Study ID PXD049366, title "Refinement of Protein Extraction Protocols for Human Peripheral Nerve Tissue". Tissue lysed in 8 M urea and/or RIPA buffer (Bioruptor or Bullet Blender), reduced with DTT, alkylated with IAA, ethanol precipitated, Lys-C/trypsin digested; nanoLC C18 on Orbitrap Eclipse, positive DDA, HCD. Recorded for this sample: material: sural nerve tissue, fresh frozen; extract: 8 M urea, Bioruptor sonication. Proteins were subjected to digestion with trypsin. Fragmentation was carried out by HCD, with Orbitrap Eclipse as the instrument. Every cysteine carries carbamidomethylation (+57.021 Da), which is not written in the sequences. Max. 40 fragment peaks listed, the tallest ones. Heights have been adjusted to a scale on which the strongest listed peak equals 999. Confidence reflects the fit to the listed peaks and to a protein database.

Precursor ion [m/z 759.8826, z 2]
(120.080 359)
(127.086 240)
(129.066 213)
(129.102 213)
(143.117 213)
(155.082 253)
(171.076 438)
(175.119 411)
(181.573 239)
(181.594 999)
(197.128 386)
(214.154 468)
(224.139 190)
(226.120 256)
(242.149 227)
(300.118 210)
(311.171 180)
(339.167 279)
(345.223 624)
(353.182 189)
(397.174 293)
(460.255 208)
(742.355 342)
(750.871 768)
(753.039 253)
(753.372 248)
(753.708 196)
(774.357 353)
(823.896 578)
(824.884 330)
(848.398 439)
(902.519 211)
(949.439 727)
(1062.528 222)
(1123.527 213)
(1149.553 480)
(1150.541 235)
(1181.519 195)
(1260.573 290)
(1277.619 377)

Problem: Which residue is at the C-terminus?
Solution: Arginine, written R.

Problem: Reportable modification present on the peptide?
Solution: No, none to report.

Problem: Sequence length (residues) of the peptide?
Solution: It has 13 residues.

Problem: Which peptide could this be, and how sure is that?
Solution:
1) QIQSLTCEVDGLR: 0.99

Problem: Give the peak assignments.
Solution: y1 = 175.119, a2 = 214.154, b2-18 = 224.139, b2 = 242.149, y3 = 345.223, b3-17 = 353.182, y4 = 460.255, prec-18^2 = 750.871, y7 = 848.398, y8 = 949.439, y9 = 1062.528, y10 = 1149.553, y11-17 = 1260.573, y11 = 1277.619